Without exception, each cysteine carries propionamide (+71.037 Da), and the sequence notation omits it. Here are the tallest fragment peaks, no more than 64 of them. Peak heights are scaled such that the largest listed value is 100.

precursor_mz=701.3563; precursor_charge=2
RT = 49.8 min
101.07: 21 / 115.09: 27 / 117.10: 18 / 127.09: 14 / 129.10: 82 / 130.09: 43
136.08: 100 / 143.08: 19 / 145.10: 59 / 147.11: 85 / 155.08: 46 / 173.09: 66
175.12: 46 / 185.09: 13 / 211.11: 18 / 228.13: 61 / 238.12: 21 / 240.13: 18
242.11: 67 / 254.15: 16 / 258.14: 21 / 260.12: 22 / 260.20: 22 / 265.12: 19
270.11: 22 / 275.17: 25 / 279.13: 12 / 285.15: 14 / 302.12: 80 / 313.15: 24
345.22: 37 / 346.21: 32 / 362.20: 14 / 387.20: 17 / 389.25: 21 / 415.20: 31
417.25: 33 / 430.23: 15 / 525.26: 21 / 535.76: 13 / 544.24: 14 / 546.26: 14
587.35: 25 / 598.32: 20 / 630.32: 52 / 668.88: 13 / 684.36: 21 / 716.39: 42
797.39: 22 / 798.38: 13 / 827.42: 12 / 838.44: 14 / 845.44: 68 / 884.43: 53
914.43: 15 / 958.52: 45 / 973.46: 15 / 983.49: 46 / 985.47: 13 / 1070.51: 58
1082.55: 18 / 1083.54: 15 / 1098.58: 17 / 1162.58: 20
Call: AAPGM(+15.99)IEEGLAAQK, 98%
Formula: C59H100N16O21S
Error: +0.8 ppm
Intensity explained: 43%
Backbone bonds with an ion: 10 of 13
Peak identities:
101.07  Imm-Q
115.09  a2
129.10  y1-H2O
130.09  y1-NH3
143.08  b2
147.11  y1
240.13  b3
258.14  y2-NH3
275.17  y2
302.12  int. PGM(+15.99)
346.21  y3
415.20  int. PGM(+15.99)I
417.25  y4
544.24  int. PGM(+15.99)IE
587.35  y6
598.32  y12-CH4SO(2+)
630.32  y12(2+)
716.39  y7
827.42  y8-H2O
845.44  y8
958.52  y9
985.47  b10
1098.58  y11-CH4SO
1162.58  y11

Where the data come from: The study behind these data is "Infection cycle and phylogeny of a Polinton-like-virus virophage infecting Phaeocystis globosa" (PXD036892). Sample conditions: method: Q Exactive HF. Protease used: trypsin. Fragmentation was carried out by HCD.